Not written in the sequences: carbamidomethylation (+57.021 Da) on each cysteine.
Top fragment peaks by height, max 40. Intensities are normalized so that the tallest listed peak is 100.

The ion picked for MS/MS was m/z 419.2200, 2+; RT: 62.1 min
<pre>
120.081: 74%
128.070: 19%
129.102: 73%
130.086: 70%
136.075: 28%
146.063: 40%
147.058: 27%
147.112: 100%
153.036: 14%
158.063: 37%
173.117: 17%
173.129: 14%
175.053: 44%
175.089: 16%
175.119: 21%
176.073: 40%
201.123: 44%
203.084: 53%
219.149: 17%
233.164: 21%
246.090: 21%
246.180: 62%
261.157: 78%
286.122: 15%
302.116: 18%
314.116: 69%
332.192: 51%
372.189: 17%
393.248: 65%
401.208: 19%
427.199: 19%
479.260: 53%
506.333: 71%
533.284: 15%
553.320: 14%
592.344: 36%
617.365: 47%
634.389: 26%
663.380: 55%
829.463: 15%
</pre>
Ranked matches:
1) (carb)-MALFAGGK [high, 90%]
Molecular formula: C37H60N10O10S
Mass error: +4.8 ppm
Explained intensity: 44%
Bonds covered: 6 of 7
Observed mass: 836.425 Da
Order not fixed by the main ion series: none
Interpreted peaks: 147.112 y1; 261.157 y3; 120.081 imm. F; 129.102 y1-H2O; 130.086 y1-NH3; 663.380 y7; 479.260 y5; 332.192 y4; 175.053 b1; 592.344 y6; 147.058 a1; 246.090 b2

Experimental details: The origin of the sample is Homo sapiens. Sample details: run type: fraction series; strain: HEK293; material: cells; dose: 1 mg peptide; fraction: 04. Proteins were cut into peptides with trypsin. Note that fragmentation was by HCD.